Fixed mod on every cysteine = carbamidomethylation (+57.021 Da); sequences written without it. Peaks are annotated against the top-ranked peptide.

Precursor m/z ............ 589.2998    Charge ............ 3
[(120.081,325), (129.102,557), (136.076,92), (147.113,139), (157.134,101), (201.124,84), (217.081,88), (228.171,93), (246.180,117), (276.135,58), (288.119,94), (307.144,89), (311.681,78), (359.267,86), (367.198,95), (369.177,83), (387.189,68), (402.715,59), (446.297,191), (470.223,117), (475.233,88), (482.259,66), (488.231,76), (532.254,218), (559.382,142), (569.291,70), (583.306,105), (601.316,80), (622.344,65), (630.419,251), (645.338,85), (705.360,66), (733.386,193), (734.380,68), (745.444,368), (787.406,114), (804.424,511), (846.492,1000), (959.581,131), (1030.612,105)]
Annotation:
m/z 307.144: y2
m/z 475.233: y4
m/z 532.254: y5
m/z 645.338: y6
m/z 201.124: a2
m/z 583.306: precursor-H2O+++
m/z 136.076: Imm-Y
Peptide candidates:
1) EVYVVETLGMIGPAKC (prob. 90%)
Modifications: only the fixed ones
Formula: C78H128N18O24S2
Calculated mass: 1764.8790 Da
Error: -0.8 ppm
Share of listed intensity explained: 12%
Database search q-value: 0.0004
From protein: Integrin beta (LOC127368572, A0A8P4G446)
Precursor neutral mass: 1764.878 Da
Residues the ladder does not order: E1-M10, P13-A14, K15-C16
Probably co-isolated: VKETFQAITDALSLVK [z=3] - y1 147.113, b2 228.171, y2 246.180, y3 359.267, y4 446.297, y5 559.382, y6 630.419, b6 733.386, y7 745.444, b7 804.424, y8 846.492, y9 959.581, y10 1030.612

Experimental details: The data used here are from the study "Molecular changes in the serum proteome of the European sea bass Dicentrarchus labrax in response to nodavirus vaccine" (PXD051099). Material from Dicentrarchus labrax was analysed. Experimental condition: material: blood serum. The digest was prepared with trypsin. The measurements were made on Orbitrap Exploris 480.